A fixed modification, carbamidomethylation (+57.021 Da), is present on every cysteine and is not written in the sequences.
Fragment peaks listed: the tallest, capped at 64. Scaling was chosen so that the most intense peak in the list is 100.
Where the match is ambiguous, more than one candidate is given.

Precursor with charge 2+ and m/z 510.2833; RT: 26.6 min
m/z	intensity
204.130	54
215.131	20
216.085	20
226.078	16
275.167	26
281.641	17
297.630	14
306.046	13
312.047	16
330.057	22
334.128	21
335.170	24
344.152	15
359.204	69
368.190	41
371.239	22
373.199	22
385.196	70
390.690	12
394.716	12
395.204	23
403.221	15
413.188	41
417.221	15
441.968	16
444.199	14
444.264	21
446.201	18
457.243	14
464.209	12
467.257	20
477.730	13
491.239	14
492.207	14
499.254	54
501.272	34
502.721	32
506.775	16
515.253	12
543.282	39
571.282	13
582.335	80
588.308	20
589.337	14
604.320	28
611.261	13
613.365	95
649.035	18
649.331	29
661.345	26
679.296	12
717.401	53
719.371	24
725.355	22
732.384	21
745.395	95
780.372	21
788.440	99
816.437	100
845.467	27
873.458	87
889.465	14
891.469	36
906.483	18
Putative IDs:
1) LTRPNYAGK (99%)
Molecular formula: C45H74N14O13
Precursor mass error: -3.9 ppm
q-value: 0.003
Source protein: Major capsid protein (gp32, A9J7B7)
Species: Pseudomonas phage
Stretches of unproven order: P4-N5
Identified fragments:
y3	275.167
b3	371.239
b6++	373.199
y7++	403.221
internal-PNYA	446.201
precursor-H2O++	501.272
b5	582.335
y6	649.331
a6	717.401
b6	745.395
a7	788.440
b7	816.437
a8	845.467
b8	873.458
y8-NH3	889.465
y8	906.483

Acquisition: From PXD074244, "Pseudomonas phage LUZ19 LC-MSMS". The sample was prepared from Pseudomonas phage LUZ19. Proteomic characterisation of purified virions of the lytic Pseudomonas aeruginosa phage LUZ19, done alongside cryo-electron microscopy of the virion structure and cryo-electron tomography of its attachment to host cells. A single sample was analysed to identify the virion proteins. The enzyme used for digestion was trypsin. Source instrument: impact II.